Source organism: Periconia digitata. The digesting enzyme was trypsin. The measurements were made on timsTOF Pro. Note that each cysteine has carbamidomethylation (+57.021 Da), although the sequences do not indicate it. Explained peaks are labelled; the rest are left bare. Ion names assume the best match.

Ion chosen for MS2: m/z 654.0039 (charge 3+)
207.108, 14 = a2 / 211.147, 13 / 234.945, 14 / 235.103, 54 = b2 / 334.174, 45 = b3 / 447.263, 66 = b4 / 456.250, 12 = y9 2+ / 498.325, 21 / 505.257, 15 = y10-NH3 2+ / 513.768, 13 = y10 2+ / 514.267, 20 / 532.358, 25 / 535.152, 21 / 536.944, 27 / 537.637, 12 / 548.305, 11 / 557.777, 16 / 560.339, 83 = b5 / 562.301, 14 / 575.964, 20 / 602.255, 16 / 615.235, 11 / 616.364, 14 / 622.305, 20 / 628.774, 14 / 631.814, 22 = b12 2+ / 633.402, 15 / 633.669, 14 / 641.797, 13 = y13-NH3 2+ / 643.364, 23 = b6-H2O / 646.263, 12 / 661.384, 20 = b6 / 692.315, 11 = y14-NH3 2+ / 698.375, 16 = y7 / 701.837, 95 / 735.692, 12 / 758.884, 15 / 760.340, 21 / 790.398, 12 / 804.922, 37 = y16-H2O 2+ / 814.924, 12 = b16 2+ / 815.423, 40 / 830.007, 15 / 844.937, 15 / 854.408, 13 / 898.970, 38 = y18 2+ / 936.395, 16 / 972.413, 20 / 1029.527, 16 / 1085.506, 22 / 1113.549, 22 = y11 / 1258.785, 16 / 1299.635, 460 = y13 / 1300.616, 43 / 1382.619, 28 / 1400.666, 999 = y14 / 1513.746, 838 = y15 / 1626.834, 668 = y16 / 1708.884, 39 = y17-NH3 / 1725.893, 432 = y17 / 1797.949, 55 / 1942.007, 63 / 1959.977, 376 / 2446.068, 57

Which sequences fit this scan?
1. YAVLLTGESDGRPTAPANK - near certain

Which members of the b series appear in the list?
b2, b3, b4, b5, b6, b12 and b16.

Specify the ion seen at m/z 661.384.
The annotation at m/z 661.384 is b6, which stands for the first 6 residues (YAVLLT), charge 1+.

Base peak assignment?
mz=1400.666; ion=y14; description=the last 14 residues (TGESDGRPTAPANK), charge 1+